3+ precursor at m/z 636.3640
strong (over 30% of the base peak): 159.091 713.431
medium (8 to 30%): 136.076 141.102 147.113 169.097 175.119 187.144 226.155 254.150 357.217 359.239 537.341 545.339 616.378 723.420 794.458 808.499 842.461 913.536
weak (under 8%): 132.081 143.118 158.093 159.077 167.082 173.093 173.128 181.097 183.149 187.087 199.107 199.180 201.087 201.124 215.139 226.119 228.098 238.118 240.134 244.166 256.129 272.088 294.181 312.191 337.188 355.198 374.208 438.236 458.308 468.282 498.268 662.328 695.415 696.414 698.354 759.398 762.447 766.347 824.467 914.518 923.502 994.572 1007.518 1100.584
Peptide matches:
  GTLPKPTLWAEPASVIAR: 99%
Mods: none
Formula: C88H143N23O24
Intensity explained: 77%
Bonds covered: 11 of 17
Source protein: Leukocyte immunoglobulin-like receptor subfamily B member 5 (LILRB5, O75023)
Matched peaks:
141.102: int(PA-28)
158.093: y(1)-17
159.077: b(2)
159.091: immonium W
169.097: int(PA)
173.093: int(AE-28)
175.119: y(1)
181.097: int(PT-18)
187.144: int(TL-28)
199.107: int(PT)
201.087: int(AE)
215.139: int(TL)
226.155: int(PK)
238.118: int(PAS-18)
244.166: a(3)
254.150: b(3)-18
256.129: int(PAS)
294.181: int(TLP-18)
312.191: int(TLP)
355.198: int(PASV)
357.217: y(7)(2+)
359.239: y(3)
458.308: y(4)
468.282: int(PASVI)
498.268: int(PTLW)
537.341: int(PKPTL)
545.339: y(5)
616.378: y(6)
695.415: b(7)
696.414: y(7)-17
698.354: int(PTLWAE)
713.431: y(7)
723.420: int(PKPTLW)
808.499: b(8)
824.467: y(8)-18
842.461: y(8)
994.572: b(9)

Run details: organism=Homo sapiens. Sample conditions: material: colon mucosa biopsy; clinical group: rheumatoid arthritis, gastrointestinal healthy; method: label-free LC-MS/MS, Q Exactive Plus, positive DDA. Fragmented using HCD.